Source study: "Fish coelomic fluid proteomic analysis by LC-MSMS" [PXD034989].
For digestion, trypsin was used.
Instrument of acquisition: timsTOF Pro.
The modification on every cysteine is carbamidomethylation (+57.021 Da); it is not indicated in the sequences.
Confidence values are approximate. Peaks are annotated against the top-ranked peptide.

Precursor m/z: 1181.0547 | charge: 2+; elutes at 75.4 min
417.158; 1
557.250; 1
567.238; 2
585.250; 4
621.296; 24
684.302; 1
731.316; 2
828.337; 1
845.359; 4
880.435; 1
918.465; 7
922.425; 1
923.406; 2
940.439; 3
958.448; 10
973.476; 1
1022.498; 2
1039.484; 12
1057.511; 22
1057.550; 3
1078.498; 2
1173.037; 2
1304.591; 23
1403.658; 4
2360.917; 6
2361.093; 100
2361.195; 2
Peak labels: y5 (621.296) | y8 +PSI (918.465) | y9 +C (1078.498) | y11 +PE (1304.591) | y12 +V (1403.658) | y18^2 (1022.498) | b4 (417.158) | b7 +SVQ (731.316) | b8 +N (845.359) | b9 +I (958.448) | b10 +V (1057.511) | b6-H2O (585.250) | b8-NH3 (828.337) | b9-H2O (940.439) | prec (2361.093) | internal PECPSI (684.302)
Best candidate: DDSVSVQNIVPECPSIPYGER [90%]
Modifications: only the fixed ones
Formula: C100H157N27O37S
Error: -0.3 ppm
Intensity explained: 86%
Backbone bonds with an ion: 9 of 20
Measured neutral mass: 2360.095 Da